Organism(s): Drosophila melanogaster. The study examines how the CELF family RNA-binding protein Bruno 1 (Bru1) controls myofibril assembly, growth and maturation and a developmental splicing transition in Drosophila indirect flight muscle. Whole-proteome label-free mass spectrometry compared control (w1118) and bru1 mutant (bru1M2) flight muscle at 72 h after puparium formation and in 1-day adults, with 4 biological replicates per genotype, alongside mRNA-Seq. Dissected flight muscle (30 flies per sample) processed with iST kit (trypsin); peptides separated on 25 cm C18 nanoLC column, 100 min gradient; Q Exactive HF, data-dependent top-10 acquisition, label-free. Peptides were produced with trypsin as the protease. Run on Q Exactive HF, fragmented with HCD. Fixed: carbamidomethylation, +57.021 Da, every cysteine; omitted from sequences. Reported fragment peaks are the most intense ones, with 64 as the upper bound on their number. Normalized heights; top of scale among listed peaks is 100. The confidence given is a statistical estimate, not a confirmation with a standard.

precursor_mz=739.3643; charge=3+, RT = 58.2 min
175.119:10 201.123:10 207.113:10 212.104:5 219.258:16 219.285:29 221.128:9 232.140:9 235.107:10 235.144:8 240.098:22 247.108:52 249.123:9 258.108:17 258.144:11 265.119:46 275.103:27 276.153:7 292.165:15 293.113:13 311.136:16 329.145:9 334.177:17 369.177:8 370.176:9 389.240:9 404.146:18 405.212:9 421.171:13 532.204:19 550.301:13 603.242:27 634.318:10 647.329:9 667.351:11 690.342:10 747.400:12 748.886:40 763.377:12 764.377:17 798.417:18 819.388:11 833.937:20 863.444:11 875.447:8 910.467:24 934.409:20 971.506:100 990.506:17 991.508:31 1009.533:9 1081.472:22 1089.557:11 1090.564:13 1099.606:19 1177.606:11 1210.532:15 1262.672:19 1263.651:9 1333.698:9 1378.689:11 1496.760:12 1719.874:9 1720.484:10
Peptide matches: {"EYEQAVYAYKPNIEELEK": "high"}
Formula: C101H150N22O34 | Monoisotopic mass: 2215.0685 Da | Cleavages seen: 11 of 17 | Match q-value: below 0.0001 | Protein match: Alpha-actinin, sarcomeric (Actn, P18091) | Location: 705-722 | Species: Drosophila melanogaster | Neutral mass: 2215.071 Da | Order not shown by the fragments: E1-Y2, E3-Q4, P11-I13, E17-K18
Assigned peaks:
175.119 10 none
201.123 10 none
207.113 10 internal YA-CO
212.104 5 internal PN
219.258 16 none
219.285 29 none
221.128 9 none
232.140 9 none
235.107 10 internal YA
235.144 8 none
240.098 22 internal EQ-H2O
247.108 52 none
249.123 9 none
258.108 17 internal EQ
258.144 11 y2-H2O
265.119 46 a2
275.103 27 b2-H2O
276.153 7 y2
292.165 15 internal YK
293.113 13 b2
311.136 16 internal EQA-H2O
329.145 9 internal EQA
334.177 17 internal AVY
369.177 8 none
370.176 9 none
389.240 9 y3
404.146 18 b3-H2O
405.212 9 internal AVYA
421.171 13 internal YEQ
532.204 19 b4-H2O
550.301 13 y9 2+
603.242 27 b5-H2O
634.318 10 none
647.329 9 y5
667.351 11 y11 2+
690.342 10 none
747.400 12 none
748.886 40 y12 2+
763.377 12 none
764.377 17 none
798.417 18 y13 2+
819.388 11 none
833.937 20 y14 2+
863.444 11 none
875.447 8 none
910.467 24 none
934.409 20 none
971.506 100 y8
990.506 17 none
991.508 31 none
1009.533 9 none
1081.472 22 none
1089.557 11 none
1090.564 13 none
1099.606 19 y9
1177.606 11 none
1210.532 15 none
1262.672 19 y10
1263.651 9 none
1333.698 9 y11
1378.689 11 none
1496.760 12 y12
1719.874 9 none
1720.484 10 none
Likely interfering peptide: LGVEFDEETLDGR [z=2] - 175.119 [y1], 232.140 [y2], 690.342 [y6], 819.388 [y7], 934.409 [y8], 1081.472 [y9]